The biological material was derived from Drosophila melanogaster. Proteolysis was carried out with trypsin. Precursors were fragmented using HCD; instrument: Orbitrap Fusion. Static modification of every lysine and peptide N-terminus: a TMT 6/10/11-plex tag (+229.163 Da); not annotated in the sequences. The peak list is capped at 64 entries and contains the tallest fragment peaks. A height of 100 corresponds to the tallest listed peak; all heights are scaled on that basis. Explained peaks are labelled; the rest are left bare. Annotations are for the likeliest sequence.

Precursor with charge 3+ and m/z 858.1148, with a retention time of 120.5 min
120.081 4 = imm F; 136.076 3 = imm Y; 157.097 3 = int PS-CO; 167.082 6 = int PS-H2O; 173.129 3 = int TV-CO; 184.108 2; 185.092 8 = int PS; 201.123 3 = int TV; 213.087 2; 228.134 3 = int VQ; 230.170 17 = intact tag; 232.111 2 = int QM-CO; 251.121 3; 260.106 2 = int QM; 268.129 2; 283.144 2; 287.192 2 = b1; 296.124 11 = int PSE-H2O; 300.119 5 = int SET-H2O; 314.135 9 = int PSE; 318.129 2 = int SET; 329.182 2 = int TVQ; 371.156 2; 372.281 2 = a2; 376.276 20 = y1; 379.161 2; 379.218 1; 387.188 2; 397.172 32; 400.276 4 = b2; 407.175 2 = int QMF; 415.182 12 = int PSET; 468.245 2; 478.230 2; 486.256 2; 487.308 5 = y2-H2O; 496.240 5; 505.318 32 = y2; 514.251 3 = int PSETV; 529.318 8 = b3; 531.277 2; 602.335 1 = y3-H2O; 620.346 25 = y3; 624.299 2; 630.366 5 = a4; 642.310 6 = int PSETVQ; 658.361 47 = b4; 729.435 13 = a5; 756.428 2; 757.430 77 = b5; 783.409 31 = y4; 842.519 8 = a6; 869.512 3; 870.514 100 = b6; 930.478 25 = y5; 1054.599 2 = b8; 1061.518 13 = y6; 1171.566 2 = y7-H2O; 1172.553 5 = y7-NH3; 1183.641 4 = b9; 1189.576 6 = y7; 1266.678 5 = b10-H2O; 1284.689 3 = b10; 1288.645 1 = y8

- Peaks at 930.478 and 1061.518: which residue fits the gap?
  Gap 131.040: methionine (M), residue mass 131.040.

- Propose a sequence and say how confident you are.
  GIEEVIPSETVQMFYDEK
Certainty: almost certain

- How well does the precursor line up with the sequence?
  +1.6 ppm, based on a calculated m/z of 858.1134.

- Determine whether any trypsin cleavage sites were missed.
  No, none.